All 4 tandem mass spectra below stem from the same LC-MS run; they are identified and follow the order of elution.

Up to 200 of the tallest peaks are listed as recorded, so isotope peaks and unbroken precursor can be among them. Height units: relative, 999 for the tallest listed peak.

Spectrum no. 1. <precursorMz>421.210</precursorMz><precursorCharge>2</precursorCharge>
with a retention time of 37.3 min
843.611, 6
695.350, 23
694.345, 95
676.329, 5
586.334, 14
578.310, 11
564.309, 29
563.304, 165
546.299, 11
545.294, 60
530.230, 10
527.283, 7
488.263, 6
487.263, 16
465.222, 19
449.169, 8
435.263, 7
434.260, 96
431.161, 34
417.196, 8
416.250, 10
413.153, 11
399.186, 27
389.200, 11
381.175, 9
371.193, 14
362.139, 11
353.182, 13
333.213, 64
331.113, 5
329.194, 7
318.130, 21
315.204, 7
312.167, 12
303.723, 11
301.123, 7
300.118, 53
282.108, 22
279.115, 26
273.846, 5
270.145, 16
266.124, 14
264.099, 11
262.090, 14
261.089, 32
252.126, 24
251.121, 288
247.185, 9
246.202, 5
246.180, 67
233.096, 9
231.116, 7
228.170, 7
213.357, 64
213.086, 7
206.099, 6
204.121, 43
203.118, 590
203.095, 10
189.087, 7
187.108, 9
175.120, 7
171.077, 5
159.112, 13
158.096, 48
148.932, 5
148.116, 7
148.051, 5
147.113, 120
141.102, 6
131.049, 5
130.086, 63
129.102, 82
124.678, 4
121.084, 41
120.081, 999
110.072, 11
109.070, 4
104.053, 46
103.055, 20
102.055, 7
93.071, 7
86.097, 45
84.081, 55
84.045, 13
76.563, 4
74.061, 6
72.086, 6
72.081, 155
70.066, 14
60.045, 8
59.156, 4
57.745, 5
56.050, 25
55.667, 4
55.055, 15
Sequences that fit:
1) FMETSVK	firm, 99%
Fragment annotation: 120.081 F immonium | 251.121 a2 | 563.304 y5 | 72.081 V immonium | 147.113 y1 | 434.260 y4 | 694.345 y6 | 129.102 y1-H2O | 246.180 y2 | 333.213 y3 | 130.086 y1-NH3 | 545.294 y5-H2O | 84.081 K-NH3 immonium | 300.118 internal ETS-H2O | 104.053 M immonium | 121.084 F immonium M+1 | 261.089 internal ME | 564.309 y5 M+1 | 279.115 b2 | 252.126 a2 M+1 | 695.350 y6 M+1 | 318.130 internal ETS | 262.090 internal ME M+1 | 84.045 E-H2O immonium | 159.112 internal SV-CO | 546.299 y5-H2O M+1 | 362.139 internal MET | 416.250 y4-H2O | 187.108 internal SV | 247.185 y2 M+1 | 233.096 internal ME-CO | 60.045 S immonium | 417.196 internal ETSV | 449.169 internal METS | 435.263 y4 M+1 | 315.204 y3-H2O | 189.087 internal TS | 301.123 internal ETS-H2O M+1 | 228.170 y2-H2O | 148.116 y1 M+1 | 102.055 E immonium | 74.061 T immonium | 676.329 y6-H2O | 171.077 internal TS-H2O

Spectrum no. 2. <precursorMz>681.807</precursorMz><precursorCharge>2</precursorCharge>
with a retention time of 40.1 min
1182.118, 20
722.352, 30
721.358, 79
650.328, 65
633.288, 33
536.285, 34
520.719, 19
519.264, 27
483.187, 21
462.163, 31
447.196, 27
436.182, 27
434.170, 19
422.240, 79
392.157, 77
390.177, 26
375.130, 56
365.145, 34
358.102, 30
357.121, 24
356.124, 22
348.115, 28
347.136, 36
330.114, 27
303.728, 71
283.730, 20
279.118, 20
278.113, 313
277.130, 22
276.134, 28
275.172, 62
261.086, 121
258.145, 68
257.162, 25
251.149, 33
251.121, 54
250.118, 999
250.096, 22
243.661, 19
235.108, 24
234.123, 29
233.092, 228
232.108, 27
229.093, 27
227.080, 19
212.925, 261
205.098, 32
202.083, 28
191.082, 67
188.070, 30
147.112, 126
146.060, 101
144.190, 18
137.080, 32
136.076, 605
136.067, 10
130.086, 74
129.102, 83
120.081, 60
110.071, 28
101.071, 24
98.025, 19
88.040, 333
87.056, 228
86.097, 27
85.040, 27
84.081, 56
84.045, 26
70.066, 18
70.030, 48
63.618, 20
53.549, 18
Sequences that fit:
1) NYNSYANNFQK	firm, 99%
Fragment annotation: 250.118 a2 | 136.076 Y immonium | 278.113 b2 | 87.056 a1 | 147.112 y1 | 261.086 b2-NH3 | 129.102 y1-H2O | 422.240 y3 | 721.358 y6 | 392.157 b3 | 130.086 y1-NH3 | 258.145 y2-NH3 | 650.328 y5 | 275.172 y2 | 120.081 F immonium | 375.130 b3-NH3 | 84.081 K-NH3 immonium | 251.121 a2 M+1 | 347.136 internal YNS-H2O | 365.145 internal YNS | 536.285 y4 | 137.080 Y immonium M+1 | 462.163 b4-NH3 | 202.083 internal NS | 276.134 internal FQ | 229.093 internal NN | 436.182 internal NSYA | 447.196 internal ANNF | 519.264 y4-NH3 | 84.045 Q-NH3 immonium | 390.177 internal NFQ | 257.162 y2-H2O | 235.108 internal YA | 101.071 Q immonium | 279.118 b2 M+1

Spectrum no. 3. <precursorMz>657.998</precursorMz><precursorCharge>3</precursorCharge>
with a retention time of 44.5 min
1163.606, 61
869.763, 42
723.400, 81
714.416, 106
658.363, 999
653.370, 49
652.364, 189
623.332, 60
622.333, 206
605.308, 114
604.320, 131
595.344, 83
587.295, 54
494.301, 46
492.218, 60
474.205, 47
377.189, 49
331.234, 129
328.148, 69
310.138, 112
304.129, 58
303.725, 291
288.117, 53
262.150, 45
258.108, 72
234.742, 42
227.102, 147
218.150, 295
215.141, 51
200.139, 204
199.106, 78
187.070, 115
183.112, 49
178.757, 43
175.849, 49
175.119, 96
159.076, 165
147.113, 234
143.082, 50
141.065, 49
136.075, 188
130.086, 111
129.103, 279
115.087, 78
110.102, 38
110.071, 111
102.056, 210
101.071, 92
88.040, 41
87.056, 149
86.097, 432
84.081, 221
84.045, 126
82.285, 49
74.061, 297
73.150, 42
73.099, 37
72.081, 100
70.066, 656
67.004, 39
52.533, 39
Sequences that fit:
1) QVHGSLPETGENAGTYLAK	good, 90%
Fragment annotation: 70.066 P immonium | 86.097 L/I immonium | 74.061 y1++ | 218.150 y2 | 129.103 y1-H2O | 147.113 y1 | 84.081 K-NH3 immonium | 102.056 E immonium | 622.333 b6 | 200.139 a2 | 652.364 y6 | 136.075 Y immonium | 159.076 internal TG | 87.056 N immonium | 227.102 internal PE | 604.320 b6-H2O | 331.234 y3 | 84.045 E-H2O immonium | 187.070 internal GE | 605.308 b6-NH3 | 310.138 internal PET-H2O | 110.071 H immonium | 130.086 y1-NH3 | 72.081 V immonium | 101.071 a1 | 595.344 y5 | 723.400 y7 | 199.106 internal PE-CO | 328.148 internal PET | 623.332 b6 M+1 | 492.218 b5-NH3 | 288.117 internal ETG | 141.065 internal TG-H2O | 653.370 y6 M+1 | 494.301 y4

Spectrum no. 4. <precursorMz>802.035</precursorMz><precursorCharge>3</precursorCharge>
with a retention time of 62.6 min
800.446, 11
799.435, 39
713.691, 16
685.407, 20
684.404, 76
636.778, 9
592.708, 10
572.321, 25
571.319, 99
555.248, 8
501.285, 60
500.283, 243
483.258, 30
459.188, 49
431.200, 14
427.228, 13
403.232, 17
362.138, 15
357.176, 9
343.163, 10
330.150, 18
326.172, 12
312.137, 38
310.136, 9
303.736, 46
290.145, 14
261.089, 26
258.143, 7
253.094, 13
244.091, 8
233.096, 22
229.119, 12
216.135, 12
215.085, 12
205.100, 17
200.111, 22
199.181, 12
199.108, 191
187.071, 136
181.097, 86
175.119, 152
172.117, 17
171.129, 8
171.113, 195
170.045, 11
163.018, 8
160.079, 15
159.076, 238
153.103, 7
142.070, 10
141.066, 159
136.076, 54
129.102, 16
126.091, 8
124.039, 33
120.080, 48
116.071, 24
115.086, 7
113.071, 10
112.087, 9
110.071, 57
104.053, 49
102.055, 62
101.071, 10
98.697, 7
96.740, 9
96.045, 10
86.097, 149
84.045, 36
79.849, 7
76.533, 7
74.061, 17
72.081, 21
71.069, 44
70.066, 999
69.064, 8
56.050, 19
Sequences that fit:
1) GEPTMELNDHGNYFDLAPLDR	good, 90%
Fragment annotation: 70.066 P immonium | 500.283 y4 | 159.076 a2 | 171.113 internal PT-CO | 199.108 internal PT | 175.119 y1 | 86.097 L/I immonium | 187.071 b2 | 571.319 y5 | 181.097 internal PT-H2O | 684.404 y6 | 102.055 E immonium | 501.285 y4 M+1 | 110.071 H immonium | 136.076 Y immonium | 104.053 M immonium | 459.188 internal EPTM | 120.080 F immonium | 71.069 P immonium M+1 | 799.435 y7 | 312.137 internal PTM-H2O | 84.045 E-H2O immonium | 483.258 y4-NH3 | 261.089 internal ME | 572.321 y5 M+1 | 200.111 internal PT M+1 | 233.096 internal TM | 685.407 y6 M+1 | 330.150 internal PTM | 74.061 T immonium | 172.117 internal PT-CO M+1 | 403.232 y3 | 205.100 internal TM-CO | 362.138 internal TME | 160.079 a2 M+1 | 290.145 y2 | 253.094 internal DH | 326.172 internal PLD | 229.119 internal DL | 215.085 internal TM-H2O | 800.446 y7 M+1 | 343.163 internal LND | 112.087 R-NH3 immonium | 357.176 internal ELN

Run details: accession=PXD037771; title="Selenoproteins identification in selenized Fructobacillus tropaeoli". The analysed material came from Fructobacillus tropaeoli. Conditions of this sample: strain: CRL 2034; material: cell-free extract; medium: MRSf; time: 24 h growth; extract: size-exclusion chromatography selenium peak fraction, trypsin digest. Protein cleavage by trypsin. The measurements used Q Exactive HF as the mass spectrometer and HCD for fragmentation.